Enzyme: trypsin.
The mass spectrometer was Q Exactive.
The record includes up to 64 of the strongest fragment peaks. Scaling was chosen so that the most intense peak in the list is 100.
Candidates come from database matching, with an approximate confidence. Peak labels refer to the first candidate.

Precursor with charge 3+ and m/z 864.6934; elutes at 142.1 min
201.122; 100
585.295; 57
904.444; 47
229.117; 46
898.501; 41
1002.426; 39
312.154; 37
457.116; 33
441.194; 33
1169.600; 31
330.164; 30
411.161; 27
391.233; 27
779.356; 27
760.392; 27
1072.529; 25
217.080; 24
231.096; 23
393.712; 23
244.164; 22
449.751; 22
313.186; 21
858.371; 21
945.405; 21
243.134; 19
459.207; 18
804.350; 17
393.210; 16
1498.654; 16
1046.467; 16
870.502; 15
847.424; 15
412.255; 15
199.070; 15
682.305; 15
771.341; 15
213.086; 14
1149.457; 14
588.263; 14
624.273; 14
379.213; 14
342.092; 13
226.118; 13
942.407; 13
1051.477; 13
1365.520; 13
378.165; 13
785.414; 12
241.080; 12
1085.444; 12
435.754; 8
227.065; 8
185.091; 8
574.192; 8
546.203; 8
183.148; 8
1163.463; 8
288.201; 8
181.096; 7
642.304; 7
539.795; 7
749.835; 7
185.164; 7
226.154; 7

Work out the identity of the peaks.
int. SE-H2O	199.070
a2+	201.122
int. TE-H2O	213.086
int. SE	217.080
y2-H2O+	226.154
b2+	229.117
int. TE	231.096
int. EL	243.134
y2+	244.164
b3-H2O+	312.154
y3-H3PO4+	313.186
b3+	330.164
int. TEF	378.165
y3+	411.161
y4-H3PO4+	412.255
b4-H2O+	441.194
b4+	459.207
b5-H2O+	588.263
y5+	624.273
y7-H3PO4+	760.392
y6+	771.341
y8-H3PO4+	847.424
y7+	858.371
y9-H3PO4+	904.444
y8+	945.405
y9+	1002.426
b9-H2O+	1046.467
y10-H3PO4+	1051.477
y10+	1149.457
y12+	1365.520

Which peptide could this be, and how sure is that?
DLTEFSELEYSEM(ox)GSSFNVS(ph)PK (prob. 99%)